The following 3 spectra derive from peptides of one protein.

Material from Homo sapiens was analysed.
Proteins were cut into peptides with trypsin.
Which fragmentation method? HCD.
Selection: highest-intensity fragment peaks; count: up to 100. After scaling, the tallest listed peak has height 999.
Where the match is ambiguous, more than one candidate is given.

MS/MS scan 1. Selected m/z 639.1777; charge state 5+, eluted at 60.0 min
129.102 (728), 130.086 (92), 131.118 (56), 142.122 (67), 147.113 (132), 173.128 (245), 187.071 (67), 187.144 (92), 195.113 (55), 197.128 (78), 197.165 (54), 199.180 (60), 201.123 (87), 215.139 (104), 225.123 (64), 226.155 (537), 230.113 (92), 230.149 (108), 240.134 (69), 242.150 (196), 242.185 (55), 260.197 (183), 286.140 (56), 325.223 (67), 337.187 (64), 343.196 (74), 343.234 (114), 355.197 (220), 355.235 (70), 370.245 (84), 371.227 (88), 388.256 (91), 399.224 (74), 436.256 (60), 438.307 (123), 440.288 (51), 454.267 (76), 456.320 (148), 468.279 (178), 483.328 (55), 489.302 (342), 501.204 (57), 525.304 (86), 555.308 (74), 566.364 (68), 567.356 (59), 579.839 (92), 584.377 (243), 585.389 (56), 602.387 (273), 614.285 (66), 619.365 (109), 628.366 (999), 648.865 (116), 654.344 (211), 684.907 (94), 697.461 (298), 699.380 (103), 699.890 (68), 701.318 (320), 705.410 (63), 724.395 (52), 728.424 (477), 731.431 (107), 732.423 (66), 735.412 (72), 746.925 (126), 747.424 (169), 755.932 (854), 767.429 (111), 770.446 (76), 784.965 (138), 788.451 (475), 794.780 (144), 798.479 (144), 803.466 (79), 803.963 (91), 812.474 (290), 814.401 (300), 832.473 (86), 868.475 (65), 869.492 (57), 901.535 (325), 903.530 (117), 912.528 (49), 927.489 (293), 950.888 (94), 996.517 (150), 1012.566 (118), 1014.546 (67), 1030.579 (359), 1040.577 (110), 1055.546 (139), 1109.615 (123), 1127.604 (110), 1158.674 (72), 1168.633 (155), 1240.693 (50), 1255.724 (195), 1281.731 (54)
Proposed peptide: LTKLQILSLRDNDLISLPKEIGELTQLK - 99%
Peak identities: 147.113 is y1, 260.197 is y2, 388.256 is y3, 489.302 is y4, 602.387 is y5, 731.431 is y6, 788.451 is y7, 901.535 is y8, 1030.579 is y9, 1158.674 is y10, 579.839 is y10 2+, 1255.724 is y11, 628.366 is y11 2+, 684.907 is y12 2+, 728.424 is y13 2+, 784.965 is y14 2+, 794.780 is y21 3+, 832.473 is y22 3+, 215.139 is b2, 343.234 is b3, 456.320 is b4, 584.377 is b5, 697.461 is b6, 755.932 is b13 2+, 812.474 is b14 2+, 912.528 is b16 2+, 129.102 is y1-H2O, 130.086 is y1-NH3, 242.185 is y2-H2O, 370.245 is y3-H2O, 371.227 is y3-NH3, 770.446 is y7-H2O, 1012.566 is y9-H2O, 619.365 is y11-H2O 2+, 197.128 is b2-H2O, 325.223 is b3-H2O, 438.307 is b4-H2O, 566.364 is b5-H2O, 567.356 is b5-NH3, 440.288 is b8-H2O 2+, 746.925 is b13-H2O 2+, 747.424 is b13-NH3 2+, 803.466 is b14-H2O 2+, 803.963 is b14-NH3 2+, 903.530 is b16-H2O 2+, 187.144 is a2, 173.128 is int LS-CO, 187.071 is int GE, 201.123 is int LS, 226.155 is int PK, 230.113 is int TQ, 230.149 is int TK, 242.150 is int LQ, 337.187 is int PKE-H2O, 343.196 is int LTQ, 355.197 is int PKE, 355.235 is int LQI, 468.279 is int LPKE, 483.328 is int KLQI, 501.204 is int RDND, 525.304 is int PKEIG, 654.344 is int PKEIGE

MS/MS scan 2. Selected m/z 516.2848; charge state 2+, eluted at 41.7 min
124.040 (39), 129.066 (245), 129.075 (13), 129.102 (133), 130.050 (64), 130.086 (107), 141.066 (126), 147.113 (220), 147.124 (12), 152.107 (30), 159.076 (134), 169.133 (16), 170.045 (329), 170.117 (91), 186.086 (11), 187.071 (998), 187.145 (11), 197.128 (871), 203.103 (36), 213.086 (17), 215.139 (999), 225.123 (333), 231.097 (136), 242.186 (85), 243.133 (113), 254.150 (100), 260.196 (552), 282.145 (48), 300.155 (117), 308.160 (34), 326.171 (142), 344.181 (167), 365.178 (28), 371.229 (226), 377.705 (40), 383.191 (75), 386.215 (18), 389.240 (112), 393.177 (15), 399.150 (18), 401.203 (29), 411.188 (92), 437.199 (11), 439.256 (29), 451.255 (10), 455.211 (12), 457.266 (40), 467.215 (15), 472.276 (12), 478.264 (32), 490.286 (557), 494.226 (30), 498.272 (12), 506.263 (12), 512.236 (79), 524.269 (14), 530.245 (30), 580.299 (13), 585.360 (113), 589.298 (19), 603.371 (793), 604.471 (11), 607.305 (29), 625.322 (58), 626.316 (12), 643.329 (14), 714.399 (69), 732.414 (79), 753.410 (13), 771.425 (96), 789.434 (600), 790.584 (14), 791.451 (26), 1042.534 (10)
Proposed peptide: EIGELTQ[+0.9840]LK - 99%
Peak identities: 147.113 is y1, 260.196 is y2, 389.240 is y3, 490.286 is y4, 603.371 is y5, 732.414 is y6, 789.434 is y7, 243.133 is b2, 300.155 is b3, 643.329 is b6, 129.102 is y1-H2O, 130.086 is y1-NH3, 242.186 is y2-H2O, 371.229 is y3-H2O, 472.276 is y4-H2O, 585.360 is y5-H2O, 714.399 is y6-H2O, 771.425 is y7-H2O, 386.215 is y7-H2O 2+, 225.123 is b2-H2O, 282.145 is b3-H2O, 411.188 is b4-H2O, 524.269 is b5-H2O, 625.322 is b6-H2O, 215.139 is a2, 159.076 is int GE-CO, 187.071 is int GE, 203.103 is int TQ[+0.9840]-CO, 213.086 is int TQ[+0.9840]-H2O, 231.097 is int TQ[+0.9840], 326.171 is int ELT-H2O, 344.181 is int ELT, 401.203 is int GELT, 457.266 is int LTQ[+0.9840]L

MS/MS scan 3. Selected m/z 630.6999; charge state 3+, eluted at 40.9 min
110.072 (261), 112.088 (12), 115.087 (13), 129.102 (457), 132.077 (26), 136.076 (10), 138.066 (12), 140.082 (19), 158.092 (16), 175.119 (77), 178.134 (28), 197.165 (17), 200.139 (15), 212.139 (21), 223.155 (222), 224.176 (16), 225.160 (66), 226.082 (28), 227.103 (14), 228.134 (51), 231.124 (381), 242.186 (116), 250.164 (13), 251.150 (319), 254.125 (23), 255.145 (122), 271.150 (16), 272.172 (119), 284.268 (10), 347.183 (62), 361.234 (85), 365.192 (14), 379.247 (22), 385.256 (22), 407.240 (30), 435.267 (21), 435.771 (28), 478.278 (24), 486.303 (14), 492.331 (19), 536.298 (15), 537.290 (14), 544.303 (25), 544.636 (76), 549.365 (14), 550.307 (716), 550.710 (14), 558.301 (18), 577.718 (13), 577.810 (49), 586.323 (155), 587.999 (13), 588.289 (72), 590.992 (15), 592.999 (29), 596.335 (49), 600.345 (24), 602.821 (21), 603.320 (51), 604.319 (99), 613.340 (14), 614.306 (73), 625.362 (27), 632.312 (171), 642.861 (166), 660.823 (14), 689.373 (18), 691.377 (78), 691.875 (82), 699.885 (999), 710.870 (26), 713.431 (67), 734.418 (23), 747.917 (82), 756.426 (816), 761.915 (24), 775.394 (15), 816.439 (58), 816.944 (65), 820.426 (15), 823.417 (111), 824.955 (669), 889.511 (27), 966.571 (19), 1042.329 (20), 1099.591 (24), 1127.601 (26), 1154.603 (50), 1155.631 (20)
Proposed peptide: LKHLNLGMNRLNTLPR - 99%
Peak identities: 175.119 is y1, 272.172 is y2, 385.256 is y3, 486.303 is y4, 600.345 is y5, 713.431 is y6, 435.267 is y7 2+, 586.323 is y10 2+, 642.861 is y11 2+, 699.885 is y12 2+, 756.426 is y13 2+, 824.955 is y14 2+, 550.307 is y14 3+, 242.186 is b2, 379.247 is b3, 492.331 is b4, 158.092 is y1-NH3, 255.145 is y2-NH3, 1154.603 is y10-NH3, 577.810 is y10-NH3 2+, 691.377 is y12-NH3 2+, 747.917 is y13-NH3 2+, 816.439 is y14-NH3 2+, 224.176 is b2-H2O, 225.160 is b2-NH3, 361.234 is b3-H2O, 889.511 is b8-H2O, 200.139 is int LN-CO, 223.155 is int HL-CO, 228.134 is int LN, 251.150 is int HL, 271.150 is int NR, 365.192 is int HLN, 478.278 is int HLNL, 110.072 is imm H, 112.088 is imm R-NH3, 691.875 is y12-NH3 2+ iso1, 816.944 is y14-NH3 2+ iso1

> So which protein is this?
Ras suppressor protein 1 (RSU1, Q15404).

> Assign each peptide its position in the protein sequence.
LKHLNLGMNRLNTLPR (88-103), LTKLQILSLRDNDLISLPKEIGELTQLK (156-183), EIGELTQLK (175-183).

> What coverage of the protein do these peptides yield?
44 of 277 residues covered (16%).